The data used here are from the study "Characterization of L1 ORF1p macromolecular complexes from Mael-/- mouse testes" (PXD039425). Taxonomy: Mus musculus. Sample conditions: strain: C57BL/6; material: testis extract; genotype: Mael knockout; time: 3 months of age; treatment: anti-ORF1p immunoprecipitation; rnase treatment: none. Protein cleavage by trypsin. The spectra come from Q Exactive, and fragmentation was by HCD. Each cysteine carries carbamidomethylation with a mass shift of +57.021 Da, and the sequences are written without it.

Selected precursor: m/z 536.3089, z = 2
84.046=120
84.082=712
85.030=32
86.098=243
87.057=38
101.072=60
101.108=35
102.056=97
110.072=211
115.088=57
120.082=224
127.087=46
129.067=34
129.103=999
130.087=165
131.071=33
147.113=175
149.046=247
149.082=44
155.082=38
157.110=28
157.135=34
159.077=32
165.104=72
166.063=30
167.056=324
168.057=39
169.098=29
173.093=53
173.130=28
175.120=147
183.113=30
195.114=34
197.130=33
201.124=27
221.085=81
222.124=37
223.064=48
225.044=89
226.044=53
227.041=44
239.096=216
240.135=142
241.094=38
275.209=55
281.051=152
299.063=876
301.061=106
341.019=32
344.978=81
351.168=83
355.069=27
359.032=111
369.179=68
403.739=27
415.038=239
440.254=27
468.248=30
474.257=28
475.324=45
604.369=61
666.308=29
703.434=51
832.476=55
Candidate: (-17.03)-QKEVESLKK - 99%
PTMs: cyclisation to pyroglutamate on the N-terminus | Elemental formula: C47H82N12O16 | Error: +5.7 ppm | Explained intensity: 44% | Bonds covered: 6 of 8 | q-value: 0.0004 | Protein match: Sorting nexin-16 (Snx16, Q8C080) | Protein positions: 248-256 | Protein's organism: Mus musculus | Residues whose order the peaks leave open: Q1-K2, S6-L7
Interpreted peaks: 84.046 is a1 | 84.082 is imm. K-NH3 | 86.098 is imm. L/I | 101.072 is imm. Q | 101.108 is imm. K | 102.056 is imm. E | 129.103 is y1-H2O | 130.087 is y1-NH3 | 147.113 is y1 | 222.124 is b2-H2O | 240.135 is b2 | 275.209 is y2 | 351.168 is b3-H2O | 369.179 is b3 | 440.254 is a4 | 468.248 is b4 | 475.324 is y4 | 604.369 is y5 | 666.308 is b6-H2O | 703.434 is y6 | 832.476 is y7